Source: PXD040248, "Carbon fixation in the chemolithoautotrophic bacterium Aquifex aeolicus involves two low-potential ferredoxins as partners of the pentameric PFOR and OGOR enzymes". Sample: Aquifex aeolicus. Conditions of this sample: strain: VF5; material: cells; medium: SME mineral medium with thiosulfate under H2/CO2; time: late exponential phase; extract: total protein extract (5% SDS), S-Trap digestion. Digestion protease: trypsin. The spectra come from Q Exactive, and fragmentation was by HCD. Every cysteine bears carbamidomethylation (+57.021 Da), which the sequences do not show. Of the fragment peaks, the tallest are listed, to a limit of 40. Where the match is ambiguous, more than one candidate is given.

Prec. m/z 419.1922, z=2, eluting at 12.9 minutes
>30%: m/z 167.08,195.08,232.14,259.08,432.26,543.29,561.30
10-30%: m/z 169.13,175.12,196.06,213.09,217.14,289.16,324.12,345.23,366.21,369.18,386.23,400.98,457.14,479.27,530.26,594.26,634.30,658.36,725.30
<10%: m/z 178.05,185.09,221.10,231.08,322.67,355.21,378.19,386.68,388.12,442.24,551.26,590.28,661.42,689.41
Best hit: EM(ox)ESIGR (0.99)
Mods: oxidation on M2
Elemental formula: C32H56N10O14S
Monoisotopic mass: 836.3698 Da
Precursor mass error: +0.0 ppm
Explained intensity: 46%
Bond coverage: 5 of 6
Protein's organism: Aquifex aeolicus
Stretches of unproven order: E1-M2
Labelled peaks: y1 at 175.12 | b2-CH4SO at 213.09 | y2 at 232.14 | b2-H2O at 259.08 | y3 at 345.23 | b3-H2O at 388.12 | y4 at 432.26 | y5-H2O at 543.29 | y5 at 561.30